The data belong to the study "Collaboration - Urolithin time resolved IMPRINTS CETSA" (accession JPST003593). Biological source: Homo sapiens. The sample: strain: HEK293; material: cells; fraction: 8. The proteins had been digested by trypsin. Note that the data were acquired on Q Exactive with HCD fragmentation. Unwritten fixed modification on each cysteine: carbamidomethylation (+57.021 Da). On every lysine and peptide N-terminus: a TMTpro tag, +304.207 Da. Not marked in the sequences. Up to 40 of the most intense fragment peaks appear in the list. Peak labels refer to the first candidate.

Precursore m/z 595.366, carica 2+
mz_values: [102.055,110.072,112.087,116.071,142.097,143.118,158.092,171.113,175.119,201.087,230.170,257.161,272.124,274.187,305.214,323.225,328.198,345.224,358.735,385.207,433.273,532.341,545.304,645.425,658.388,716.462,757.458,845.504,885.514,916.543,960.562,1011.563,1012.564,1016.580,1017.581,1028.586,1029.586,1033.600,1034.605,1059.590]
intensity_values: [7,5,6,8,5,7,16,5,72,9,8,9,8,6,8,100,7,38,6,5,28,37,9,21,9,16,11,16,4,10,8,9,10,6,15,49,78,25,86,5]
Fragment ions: 175.119 y1; 345.224 y3; 532.341 b2; 433.273 b1; 645.425 b3; 716.462 b4; 158.092 y1-17; 845.504 b5; 757.458 y7; 916.543 b6; 257.161 y2-17; 658.388 y6; 545.304 y5; 305.214 intact tag; 272.124 int(AEA); 102.055 E immonium; 328.198 y3-17; 112.087 R-17 immonium; 274.187 y2; 385.207 int(IAEA)
Assignment: QVIAEAVR
Conf.: 99%
Other contenders: none
From protein: T-complex protein 1 subunit eta (CCT7, Q99832)
Organism: Homo sapiens
Cleavage: one end was not made by the enzyme